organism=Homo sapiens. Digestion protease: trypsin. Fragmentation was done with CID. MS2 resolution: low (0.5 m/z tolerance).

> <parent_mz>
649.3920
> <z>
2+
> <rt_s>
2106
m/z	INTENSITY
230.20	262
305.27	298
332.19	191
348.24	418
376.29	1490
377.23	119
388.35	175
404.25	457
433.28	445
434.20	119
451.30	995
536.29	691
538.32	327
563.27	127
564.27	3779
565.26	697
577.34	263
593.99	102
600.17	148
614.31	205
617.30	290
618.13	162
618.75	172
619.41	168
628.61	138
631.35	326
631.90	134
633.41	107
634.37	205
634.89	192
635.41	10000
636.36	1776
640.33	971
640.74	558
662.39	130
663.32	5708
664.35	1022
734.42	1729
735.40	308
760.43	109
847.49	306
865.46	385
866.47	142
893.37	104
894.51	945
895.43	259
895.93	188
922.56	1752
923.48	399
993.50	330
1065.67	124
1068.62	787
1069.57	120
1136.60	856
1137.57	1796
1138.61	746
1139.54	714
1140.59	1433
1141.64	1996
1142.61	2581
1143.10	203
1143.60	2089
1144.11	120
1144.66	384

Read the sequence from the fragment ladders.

For the precursor at m/z 649.3920 in charge state 2+, the neutral mass is 1296.769 Da.

For the y series, read from the C-terminus and start from water plus a proton (19.018):
y1 451.30: +432.28 = K(+304.21)
y2 538.32: +87.02 = S
y3 635.41: +97.09 = P
y4 734.42: +99.01 = V
y5 865.46: +131.04 = M
y6 922.56: +57.10 = G
MH+ exceeds the last y ion by 375.22, corresponding to A with the terminal +304.21

b series, N-terminal end first, starting from the mass of a proton (1.007):
b1 376.29: +375.28 = A with the terminal +304.21
b3 564.27: +187.98 = a gap (could be G + M, or S + T, in either order)
b4 663.32: +99.05 = V
b5 760.43: +97.11 = P
Going from the last b ion to the whole peptide (MH+ minus water): 519.34 = a gap (could be K(+304.21) + S, in either order)

Assigned peptide [TMTpro]-AGMVPSK[TMTpro], theoretical mass 1296.772 Da.

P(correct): 99%
Peak annotations:
* 348.24 = a(1)
* 376.29 = b(1)
* 377.23 = b(1)+i
* 451.30 = y(1)
* 536.29 = a(3)
* 538.32 = y(2)
* 564.27 = b(3)
* 565.26 = b(3)+i
* 617.30 = y(3)-H2O
* 635.41 = y(3)
* 636.36 = y(3)+i
* 640.33 = precursor-H2O²⁺
* 663.32 = b(4)
* 664.35 = b(4)+i
* 734.42 = y(4)
* 735.40 = y(4)+i
* 760.43 = b(5)
* 865.46 = y(5)
* 866.47 = y(5)+i
* 922.56 = y(6)
* 923.48 = y(6)+i